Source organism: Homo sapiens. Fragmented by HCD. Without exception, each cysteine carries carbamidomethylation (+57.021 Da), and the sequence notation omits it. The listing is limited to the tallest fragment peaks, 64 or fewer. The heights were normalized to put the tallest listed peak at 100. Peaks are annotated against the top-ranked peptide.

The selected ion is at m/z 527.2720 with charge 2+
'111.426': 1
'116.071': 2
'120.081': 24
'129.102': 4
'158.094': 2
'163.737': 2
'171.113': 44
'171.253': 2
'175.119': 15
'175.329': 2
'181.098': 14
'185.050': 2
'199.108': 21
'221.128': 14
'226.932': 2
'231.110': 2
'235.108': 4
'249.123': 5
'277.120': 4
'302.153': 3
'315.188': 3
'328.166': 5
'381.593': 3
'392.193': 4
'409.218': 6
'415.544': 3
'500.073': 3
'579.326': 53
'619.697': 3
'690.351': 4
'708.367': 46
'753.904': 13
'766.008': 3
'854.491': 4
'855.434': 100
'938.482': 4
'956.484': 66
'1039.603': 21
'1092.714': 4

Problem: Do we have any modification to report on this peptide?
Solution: No.

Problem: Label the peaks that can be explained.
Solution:
175.119: y1+
409.218: y3+
579.326: y5+
708.367: y6+
855.434: y7+
956.484: y8+
199.108: b2+
158.094: y1-NH3+
392.193: y3-NH3+
690.351: y6-H2O+
938.482: y8-H2O+
181.098: b2-H2O+
328.166: b3-H2O+
171.113: a2+
221.128: internal TF-CO
235.108: internal SF
249.123: internal TF
277.120: internal FE
120.081: imm. F

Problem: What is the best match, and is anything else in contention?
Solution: PTFEGLSFR (prob. 99%)

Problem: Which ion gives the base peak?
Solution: The signal at m/z 855.434 is annotated y7+: the last 7 residues (FEGLSFR), charge 1+.

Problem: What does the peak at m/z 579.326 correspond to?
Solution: m/z 579.326 represents y5+, namely the last 5 residues (GLSFR), charge 1+.

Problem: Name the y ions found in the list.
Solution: y1, y3, y5, y6, y7 and y8.

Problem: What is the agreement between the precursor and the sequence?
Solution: Computed m/z 527.2718, giving +0.3 ppm error.